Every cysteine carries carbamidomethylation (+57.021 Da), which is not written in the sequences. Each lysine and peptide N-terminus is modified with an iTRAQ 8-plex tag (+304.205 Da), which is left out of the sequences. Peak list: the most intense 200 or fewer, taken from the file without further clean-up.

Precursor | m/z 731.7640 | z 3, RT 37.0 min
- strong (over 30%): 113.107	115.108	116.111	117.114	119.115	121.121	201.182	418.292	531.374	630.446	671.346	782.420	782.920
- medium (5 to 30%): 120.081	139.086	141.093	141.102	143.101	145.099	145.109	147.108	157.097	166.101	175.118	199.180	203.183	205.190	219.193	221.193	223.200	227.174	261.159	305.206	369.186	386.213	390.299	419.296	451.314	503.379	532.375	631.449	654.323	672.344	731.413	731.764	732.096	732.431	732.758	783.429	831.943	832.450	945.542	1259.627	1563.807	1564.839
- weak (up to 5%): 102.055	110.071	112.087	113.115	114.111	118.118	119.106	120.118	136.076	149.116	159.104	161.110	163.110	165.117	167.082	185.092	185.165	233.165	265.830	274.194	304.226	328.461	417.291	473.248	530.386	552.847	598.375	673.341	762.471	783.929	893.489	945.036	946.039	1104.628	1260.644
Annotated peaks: {"175.118": "y1", "386.213": "y3", "473.248": "y4", "671.346": "y6", "1563.807": "y11", "782.420": "y11²⁺", "831.943": "y12²⁺", "418.292": "b1", "531.374": "b2", "630.446": "b3", "369.186": "y3-NH3", "654.323": "y6-NH3", "390.299": "a1", "503.379": "a2", "731.764": "parent³⁺", "157.097": "int PS-CO", "167.082": "int PS-H2O", "185.092": "int PS", "102.055": "Imm-E", "112.087": "Imm-R-NH3", "113.107": "tag reporter", "113.115": "tag reporter", "114.111": "tag reporter", "115.108": "tag reporter", "116.111": "tag reporter", "117.114": "tag reporter", "118.118": "tag reporter", "119.106": "tag reporter", "119.115": "tag reporter", "120.118": "tag reporter", "121.121": "tag reporter", "419.296": "b1 isotope", "532.375": "b2 isotope", "631.449": "b3 isotope", "672.344": "y6 isotope", "732.096": "parent³⁺ isotope", "732.431": "parent³⁺ 2nd isotope", "782.920": "y11²⁺ isotope", "783.429": "y11²⁺ 2nd isotope", "783.929": "y11²⁺ 3rd isotope", "832.450": "y12²⁺ isotope"}
Putative peptide: LIVPSEFKPTSPNR
Match confidence: firm
Modifications: only the fixed ones | Elemental formula: C86[13C]14H165N25[15N]2O27 | Precursor error: -3.5 ppm | Explained intensity: 70% | Backbone bonds with an ion: 7 of 13 | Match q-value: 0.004 | Observed mass: 2192.270 Da

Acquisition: Enzyme: trypsin. For these measurements the instrument was Q Exactive.